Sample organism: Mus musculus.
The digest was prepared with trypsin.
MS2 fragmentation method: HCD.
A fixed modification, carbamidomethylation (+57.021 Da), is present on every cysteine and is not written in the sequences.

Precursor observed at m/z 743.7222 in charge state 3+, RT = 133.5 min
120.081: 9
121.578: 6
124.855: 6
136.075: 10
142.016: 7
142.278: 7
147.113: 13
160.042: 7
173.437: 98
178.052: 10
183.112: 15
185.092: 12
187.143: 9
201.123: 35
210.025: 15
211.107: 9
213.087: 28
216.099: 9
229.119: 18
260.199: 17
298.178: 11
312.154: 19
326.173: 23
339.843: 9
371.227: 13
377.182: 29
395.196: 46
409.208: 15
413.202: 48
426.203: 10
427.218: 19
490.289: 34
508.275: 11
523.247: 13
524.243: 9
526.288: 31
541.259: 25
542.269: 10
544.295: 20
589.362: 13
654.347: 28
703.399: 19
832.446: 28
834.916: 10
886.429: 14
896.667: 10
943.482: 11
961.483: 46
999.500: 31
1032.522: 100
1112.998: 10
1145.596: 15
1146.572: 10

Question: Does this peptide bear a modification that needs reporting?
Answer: Modifications to report: none.

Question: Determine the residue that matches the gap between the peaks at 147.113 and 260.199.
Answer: Gap 113.086: leucine or isoleucine (L/I), residue mass 113.084.

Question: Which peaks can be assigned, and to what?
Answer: 147.113 [y_1 +K], 260.199 [y_2 +I], 490.289 [y_4 +TE], 589.362 [y_5 +V], 703.399 [y_6 +N], 832.446 [y_7 +E], 961.483 [y_8 +E], 1032.522 [y_9 +A], 1145.596 [y_10 +I], 229.119 [b_2 +EV], 544.295 [b_5 +TTI], 371.227 [y_3-H2O], 943.482 [y_8-H2O], 834.916 [y_15-NH3²⁺], 211.107 [b_2-H2O], 312.154 [b_3-H2O], 413.202 [b_4-H2O], 526.288 [b_5-H2O], 201.123 [a_2], 185.092 [internal-PD-CO], 213.087 [internal-PD], 216.099 [internal-TN], 326.173 [internal-IPD], 427.218 [internal-TIPD], 541.259 [internal-PDITN], 654.347 [internal-PDITNI]

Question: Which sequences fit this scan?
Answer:
* EVTTIPDITNIAEENVTEIK, 0.99